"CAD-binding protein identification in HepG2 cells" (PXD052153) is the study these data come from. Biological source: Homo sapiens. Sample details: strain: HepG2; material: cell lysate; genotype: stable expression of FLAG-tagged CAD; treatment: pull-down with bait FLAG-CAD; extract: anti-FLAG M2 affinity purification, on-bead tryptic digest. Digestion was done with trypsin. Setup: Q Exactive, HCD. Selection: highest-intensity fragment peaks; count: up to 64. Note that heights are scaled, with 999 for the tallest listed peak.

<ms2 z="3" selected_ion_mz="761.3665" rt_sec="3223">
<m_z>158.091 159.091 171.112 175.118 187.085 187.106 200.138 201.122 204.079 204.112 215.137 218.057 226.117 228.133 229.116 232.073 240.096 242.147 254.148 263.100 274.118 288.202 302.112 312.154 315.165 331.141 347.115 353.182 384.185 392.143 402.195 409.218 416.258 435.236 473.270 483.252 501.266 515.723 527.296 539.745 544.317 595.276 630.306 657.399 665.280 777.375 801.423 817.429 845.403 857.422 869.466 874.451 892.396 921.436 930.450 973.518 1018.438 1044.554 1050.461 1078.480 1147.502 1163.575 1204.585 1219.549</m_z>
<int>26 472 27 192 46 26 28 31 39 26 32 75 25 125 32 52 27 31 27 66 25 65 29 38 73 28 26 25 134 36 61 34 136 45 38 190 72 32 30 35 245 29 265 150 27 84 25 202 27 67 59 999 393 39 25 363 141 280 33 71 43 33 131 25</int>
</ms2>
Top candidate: [+57.0215]-IGSSVEFDWC[+57.0215]AVGC[+57.0215]IQQLR
Est. probability: 90%
PTMs: carbamidomethylation on the N-terminus, carbamidomethylation on C10 and carbamidomethylation on C14; Molecular formula: C98H152N28O31S2; Calculated monoisotopic mass: 2281.0620 Da; Mass error: +6.9 ppm; Matched intensity: 86%; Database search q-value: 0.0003; Source protein: Multifunctional protein CAD (CAD, P27708); Measured neutral mass: 2281.078 Da
Ion assignments:
874.451,y(7)
159.091,Imm-W
892.396,b(8)
973.518,y(8)
1044.554,y(9)
630.306,b(6)
544.317,y(4)
817.429,y(6)
175.118,y(1)
483.252,b(5)-H2O
657.399,y(5)
416.258,y(3)
384.185,b(4)-H2O
1204.585,y(10)
228.133,b(2)
777.375,b(7)
218.057,int(GC[+57.0215])
315.165,b(3)
501.266,b(5)
1078.480,b(9)
857.422,y(7)-NH3
263.100,int(FD)
288.202,y(2)
402.195,b(4)
232.073,int(C[+57.0215]A)
204.079,int(C[+57.0215]A-CO)
473.270,a(5)
392.143,int(EFD)
409.218,y(6) 2+
229.116,int(VE)
242.147,int(IQ)
201.122,int(VE-CO)
302.112,int(DW)
331.141,int(C[+57.0215]AV)
200.138,a(2)
171.112,b(1)
158.091,y(1)-NH3
187.106,int(SV)
347.115,int(WC[+57.0215])
274.118,int(C[+57.0215]I)